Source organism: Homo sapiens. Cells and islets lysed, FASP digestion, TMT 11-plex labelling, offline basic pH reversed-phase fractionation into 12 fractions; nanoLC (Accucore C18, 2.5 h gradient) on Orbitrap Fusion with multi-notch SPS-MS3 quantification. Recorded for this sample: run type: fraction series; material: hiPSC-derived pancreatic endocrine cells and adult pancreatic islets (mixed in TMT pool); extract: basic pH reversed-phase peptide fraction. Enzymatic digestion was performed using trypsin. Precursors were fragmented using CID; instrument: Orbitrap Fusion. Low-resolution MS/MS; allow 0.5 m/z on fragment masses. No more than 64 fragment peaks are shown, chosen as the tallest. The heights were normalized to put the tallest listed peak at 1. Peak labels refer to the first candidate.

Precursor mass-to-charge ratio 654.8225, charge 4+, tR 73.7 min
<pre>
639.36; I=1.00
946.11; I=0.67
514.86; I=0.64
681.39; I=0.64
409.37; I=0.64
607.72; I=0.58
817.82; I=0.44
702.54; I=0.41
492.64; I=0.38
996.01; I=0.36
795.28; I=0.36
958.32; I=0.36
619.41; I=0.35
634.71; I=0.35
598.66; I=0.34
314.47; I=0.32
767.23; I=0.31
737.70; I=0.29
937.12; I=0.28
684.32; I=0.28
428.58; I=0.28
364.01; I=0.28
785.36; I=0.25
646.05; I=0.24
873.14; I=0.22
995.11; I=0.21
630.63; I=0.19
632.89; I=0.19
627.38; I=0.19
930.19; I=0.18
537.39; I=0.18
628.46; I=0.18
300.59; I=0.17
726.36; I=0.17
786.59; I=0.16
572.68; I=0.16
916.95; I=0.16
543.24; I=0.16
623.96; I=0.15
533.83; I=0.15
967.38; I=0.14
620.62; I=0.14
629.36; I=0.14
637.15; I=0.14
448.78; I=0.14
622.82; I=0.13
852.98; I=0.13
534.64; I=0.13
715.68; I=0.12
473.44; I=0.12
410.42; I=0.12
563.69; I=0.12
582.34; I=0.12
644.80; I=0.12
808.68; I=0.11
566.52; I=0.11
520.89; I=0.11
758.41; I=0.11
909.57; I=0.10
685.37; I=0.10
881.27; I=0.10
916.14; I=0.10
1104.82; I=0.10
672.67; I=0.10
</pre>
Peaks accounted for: 409.37 -> y3, 537.39 -> y4, 684.32 -> y5, 785.36 -> y6, 514.86 -> y8²⁺, 572.68 -> y9²⁺, 702.54 -> y11²⁺, 767.23 -> y12²⁺, 817.82 -> y13²⁺, 881.27 -> y14²⁺, 946.11 -> y15²⁺, 627.38 -> b3, 314.47 -> b3²⁺, 726.36 -> b4, 492.64 -> b6²⁺, 607.72 -> b8²⁺, 737.70 -> b10²⁺, 795.28 -> b11²⁺, 1104.82 -> b16²⁺, 410.42 -> y3 M+1, 685.37 -> y5 M+1
Proposed sequence: [TMT6plex]-M[Oxidation]HIVEQTEFIDDQTFQPHR
Confidence in the match: 0.99
Formula: C112[13C]4H175N30[15N]O36S
Calculated monoisotopic mass: 2615.2641 Da
Bond coverage: 12 of 18
Observed mass: 2615.261 Da